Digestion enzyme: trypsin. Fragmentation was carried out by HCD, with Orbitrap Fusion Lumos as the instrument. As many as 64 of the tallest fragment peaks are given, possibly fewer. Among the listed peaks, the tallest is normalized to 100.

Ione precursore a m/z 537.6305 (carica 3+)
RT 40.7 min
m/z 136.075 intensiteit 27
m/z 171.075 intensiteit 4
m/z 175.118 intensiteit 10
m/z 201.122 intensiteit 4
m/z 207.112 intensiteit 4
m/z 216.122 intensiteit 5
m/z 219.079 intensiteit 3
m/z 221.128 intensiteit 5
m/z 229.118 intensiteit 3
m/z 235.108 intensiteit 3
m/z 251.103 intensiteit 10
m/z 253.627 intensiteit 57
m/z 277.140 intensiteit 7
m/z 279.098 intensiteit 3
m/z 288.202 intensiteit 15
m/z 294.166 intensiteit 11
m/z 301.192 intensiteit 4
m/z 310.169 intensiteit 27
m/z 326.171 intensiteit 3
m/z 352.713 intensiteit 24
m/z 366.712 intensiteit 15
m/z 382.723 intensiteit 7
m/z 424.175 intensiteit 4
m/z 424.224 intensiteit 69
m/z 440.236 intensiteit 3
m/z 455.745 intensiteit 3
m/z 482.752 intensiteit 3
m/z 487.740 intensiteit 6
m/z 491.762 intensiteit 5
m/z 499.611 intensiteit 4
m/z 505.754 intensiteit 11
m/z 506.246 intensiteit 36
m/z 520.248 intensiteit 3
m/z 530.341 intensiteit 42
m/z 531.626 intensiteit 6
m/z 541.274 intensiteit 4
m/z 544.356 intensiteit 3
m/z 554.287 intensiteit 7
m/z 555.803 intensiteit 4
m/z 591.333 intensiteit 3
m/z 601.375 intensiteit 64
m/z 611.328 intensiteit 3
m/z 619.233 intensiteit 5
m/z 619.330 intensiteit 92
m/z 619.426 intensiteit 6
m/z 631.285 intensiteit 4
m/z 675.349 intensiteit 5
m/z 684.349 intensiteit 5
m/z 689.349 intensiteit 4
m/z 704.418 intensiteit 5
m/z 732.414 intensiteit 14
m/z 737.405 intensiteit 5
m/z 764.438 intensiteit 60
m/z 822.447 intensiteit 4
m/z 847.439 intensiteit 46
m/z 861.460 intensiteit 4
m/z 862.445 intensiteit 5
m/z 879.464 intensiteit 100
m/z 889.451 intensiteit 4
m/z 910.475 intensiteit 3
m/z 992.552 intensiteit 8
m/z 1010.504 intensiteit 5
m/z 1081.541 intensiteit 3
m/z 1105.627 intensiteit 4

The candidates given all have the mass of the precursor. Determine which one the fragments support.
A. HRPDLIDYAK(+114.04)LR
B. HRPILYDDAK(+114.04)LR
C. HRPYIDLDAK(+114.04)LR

Option A: HRPDLIDYAK(+114.04)LR. Matches among the b and y ions: 25 for A, 12 for B and 12 for C.

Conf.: near certain, 99%
Fragment annotation: {"Imm-Y": 136.075, "y1": 175.118, "int DL-CO": 201.122, "int YA-CO": 207.112, "int DL": 229.118, "int YA": 235.108, "int DY-CO": 251.103, "b4++": 253.627, "b2-NH3": 277.140, "int DY": 279.098, "y2": 288.202, "b2": 294.166, "y4++": 301.192, "b5++": 310.169, "int PDL": 326.171, "b6++": 366.712, "y5++": 382.723, "b7++": 424.224, "y6++": 440.236, "b8++": 505.754, "b4": 506.246, "y3": 530.341, "p-H2O+++": 531.626, "b9++": 541.274, "a5": 591.333, "y4": 601.375, "b5": 619.330, "a6": 704.418, "b6": 732.414, "y11++": 737.405, "y5": 764.438, "b7": 847.439, "y6-H2O": 861.460, "y6-NH3": 862.445, "y6": 879.464, "y7": 992.552, "b8": 1010.504, "b9": 1081.541, "y8": 1105.627}